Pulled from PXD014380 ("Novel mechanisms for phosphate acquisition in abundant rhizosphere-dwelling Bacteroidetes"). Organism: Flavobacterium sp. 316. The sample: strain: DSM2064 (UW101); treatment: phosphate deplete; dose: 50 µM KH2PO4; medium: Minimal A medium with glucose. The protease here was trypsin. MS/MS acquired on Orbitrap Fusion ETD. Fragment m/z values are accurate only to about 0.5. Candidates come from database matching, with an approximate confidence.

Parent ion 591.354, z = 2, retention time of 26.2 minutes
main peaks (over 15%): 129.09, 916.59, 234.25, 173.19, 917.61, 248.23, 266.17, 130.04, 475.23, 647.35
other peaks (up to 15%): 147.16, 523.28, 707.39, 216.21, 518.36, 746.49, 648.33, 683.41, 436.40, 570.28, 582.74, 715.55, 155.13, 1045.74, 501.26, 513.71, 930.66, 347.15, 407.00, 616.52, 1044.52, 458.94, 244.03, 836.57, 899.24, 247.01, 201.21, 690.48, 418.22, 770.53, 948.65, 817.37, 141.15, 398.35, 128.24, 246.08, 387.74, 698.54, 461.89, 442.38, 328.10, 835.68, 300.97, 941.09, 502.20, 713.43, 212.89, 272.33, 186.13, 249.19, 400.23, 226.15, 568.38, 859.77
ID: HKGLVGDKISK
Confidence: 99%
PTMs: none | Share of listed intensity explained: 54% | Bond coverage: 7 of 10 | Measured neutral mass: 1180.693 Da | Order not fixed by the main ion series: H1-K2, G3-L4, G6-D7
Fragment annotation:
y1: 147.16
y2: 234.25
y3: 347.15
y4: 475.23
y6: 647.35
y7: 746.49
y9: 916.59
y9(2+): 458.94
b2: 266.17
b4: 436.40
b7: 707.39
b9: 948.65
y1-H2O: 129.09
y2-H2O: 216.21
b2-H2O: 248.23
b7-NH3: 690.48
b9-H2O: 930.66
b5-NH3 or b10(2+): 518.36
y9 13C: 917.61